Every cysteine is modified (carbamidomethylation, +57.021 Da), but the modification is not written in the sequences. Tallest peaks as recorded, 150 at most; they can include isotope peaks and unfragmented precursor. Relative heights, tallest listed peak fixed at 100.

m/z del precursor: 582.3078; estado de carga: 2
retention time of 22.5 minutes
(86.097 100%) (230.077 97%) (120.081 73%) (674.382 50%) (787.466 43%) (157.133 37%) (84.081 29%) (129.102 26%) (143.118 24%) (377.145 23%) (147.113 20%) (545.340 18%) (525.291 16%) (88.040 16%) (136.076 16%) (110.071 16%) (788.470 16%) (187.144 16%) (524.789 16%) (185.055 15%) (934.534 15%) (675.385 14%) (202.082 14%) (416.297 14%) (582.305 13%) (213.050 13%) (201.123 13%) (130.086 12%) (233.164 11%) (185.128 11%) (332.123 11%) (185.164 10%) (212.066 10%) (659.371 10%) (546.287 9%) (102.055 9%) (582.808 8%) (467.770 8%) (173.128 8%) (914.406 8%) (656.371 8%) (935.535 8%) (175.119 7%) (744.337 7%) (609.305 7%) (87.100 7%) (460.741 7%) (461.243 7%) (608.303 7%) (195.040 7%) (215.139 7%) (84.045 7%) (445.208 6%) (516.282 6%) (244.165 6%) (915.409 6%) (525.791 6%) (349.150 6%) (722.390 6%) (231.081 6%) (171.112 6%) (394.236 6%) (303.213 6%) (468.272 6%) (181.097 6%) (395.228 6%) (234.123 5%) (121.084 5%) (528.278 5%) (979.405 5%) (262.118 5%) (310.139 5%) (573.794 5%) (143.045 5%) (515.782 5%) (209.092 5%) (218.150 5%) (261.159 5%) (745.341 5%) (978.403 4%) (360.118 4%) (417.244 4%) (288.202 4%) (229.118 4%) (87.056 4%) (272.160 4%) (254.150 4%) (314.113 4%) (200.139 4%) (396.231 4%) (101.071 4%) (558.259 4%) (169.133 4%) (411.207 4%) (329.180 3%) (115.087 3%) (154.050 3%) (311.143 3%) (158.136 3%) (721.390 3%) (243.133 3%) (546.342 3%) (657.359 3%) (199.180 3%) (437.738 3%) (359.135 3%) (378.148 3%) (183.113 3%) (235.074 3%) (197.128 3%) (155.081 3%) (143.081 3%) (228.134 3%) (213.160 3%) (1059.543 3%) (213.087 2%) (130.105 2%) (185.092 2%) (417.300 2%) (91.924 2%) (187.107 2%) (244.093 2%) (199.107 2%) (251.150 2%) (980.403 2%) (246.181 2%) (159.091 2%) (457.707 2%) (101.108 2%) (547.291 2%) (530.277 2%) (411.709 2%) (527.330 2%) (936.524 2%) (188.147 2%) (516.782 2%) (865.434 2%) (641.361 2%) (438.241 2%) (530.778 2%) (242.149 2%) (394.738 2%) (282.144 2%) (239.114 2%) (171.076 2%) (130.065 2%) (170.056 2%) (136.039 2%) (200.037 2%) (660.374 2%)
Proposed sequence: DNFLEELRK, confident
Modifications: none
Elemental formula: C51H82N14O17
Monoisotopic mass: 1162.5982 Da
Error: +2.4 ppm
Explained intensity: 63%
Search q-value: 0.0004
Protein: Glutamate-1-semialdehyde 2,1-aminomutase (hemL, A3DIF3)
Position in protein: 219-227
Protein's organism: Acetivibrio thermocellus
Precursor neutral mass: 1162.601 Da
Residues whose order the peaks leave open: none
Annotation:
y1 147.113
y2 303.213
y3 416.297
y4 545.340
y5 674.382
y6 787.466
y6 2+ 394.236
y7 934.534
y7 2+ 467.770
y8 2+ 524.789
b2 230.077
b3 377.145
y1-H2O 129.102
y1-NH3 130.086
y4-H2O 527.330
y5-H2O 656.371
y5-NH3 657.359
y5-NH3 2+ 329.180
y8-H2O 2+ 515.782
y8-NH3 2+ 516.282
b2-H2O 212.066
b2-NH3 213.050
b3-H2O 359.135
b3-NH3 360.118
a1 88.040
a2 202.082
a3 349.150
precursor-NH3 2+ 573.794
precursor 2+ 582.305
internal LE-CO 215.139
internal FL-CO 233.164
internal NF-CO 234.123
internal LE 243.133
internal FL 261.159
internal NF 262.118
internal EELR 528.278
immonium E-H2O 84.045
immonium K-NH3 84.081
immonium L/I 86.097
immonium N 87.056
immonium K 101.108
immonium E 102.055
immonium F 120.081
immonium L/I 13C 87.100
immonium F 13C 121.084
y1-H2O 13C 130.105
b2 13C 231.081
b3 13C 378.148
y6 2+ 13C 394.738
y3 13C 417.300
y7 2+ 13C 468.272
y8-NH3 2+ 13C 516.782
y8 2+ 13C 525.291
y8 2+ 13C2 525.791
y4 13C 546.342
precursor 2+ 13C 582.808
y5 13C 675.385
y6 13C 788.470
y7 13C 935.535

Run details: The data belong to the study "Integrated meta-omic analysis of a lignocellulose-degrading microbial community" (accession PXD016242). Sample conditions: organism: SEM1b microbial consortium (Ruminiclostridium thermocellum, Coprothermobacter proteolyticus, Methanothermobacter thermautotrophicus and others); material: cells from culture; medium: spruce cellulose medium; time: 13 h. For digestion, trypsin was used. Which instrument and fragmentation? Q Exactive and HCD.